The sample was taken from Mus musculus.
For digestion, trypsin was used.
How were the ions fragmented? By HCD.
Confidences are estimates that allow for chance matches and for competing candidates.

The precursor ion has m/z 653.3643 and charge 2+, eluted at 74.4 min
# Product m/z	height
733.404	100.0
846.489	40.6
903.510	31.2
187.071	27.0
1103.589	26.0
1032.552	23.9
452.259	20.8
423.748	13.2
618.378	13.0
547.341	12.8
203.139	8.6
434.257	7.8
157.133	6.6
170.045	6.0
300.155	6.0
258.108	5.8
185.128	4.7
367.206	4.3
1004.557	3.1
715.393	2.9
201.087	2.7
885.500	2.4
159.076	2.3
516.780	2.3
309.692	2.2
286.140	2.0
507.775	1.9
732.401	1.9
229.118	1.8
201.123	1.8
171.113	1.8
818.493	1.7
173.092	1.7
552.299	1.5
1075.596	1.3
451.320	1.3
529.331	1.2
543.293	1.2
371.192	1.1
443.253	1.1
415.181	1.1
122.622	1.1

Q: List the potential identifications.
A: [TMTpro]-EIADLGEALA
Assignment confidence: 99%

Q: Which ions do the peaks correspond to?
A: 159.076 [int. AD-CO]; 171.113 [int. LG]; 173.092 [int. EA-CO]; 185.128 [y2-H2O+]; 187.071 [int. AD]; 201.087 [int. EA]; 201.123 [int. DL-CO]; 203.139 [y2+]; 229.118 [int. DL]; 258.108 [int. GEA]; 286.140 [int. DLG]; 300.155 [int. IAD]; 371.192 [int. LGEA]; 415.181 [int. DLGE]; 434.257 [b1+]; 529.331 [b2-H2O+]; 547.341 [b2+]; 618.378 [b3+]; 715.393 [b4-H2O+]; 733.404 [b4+]; 818.493 [a5+]; 846.489 [b5+]; 885.500 [b6-H2O+]; 903.510 [b6+]; 1004.557 [a7+]; 1032.552 [b7+]; 1075.596 [a8+]; 1103.589 [b8+]

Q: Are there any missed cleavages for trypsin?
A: It has none.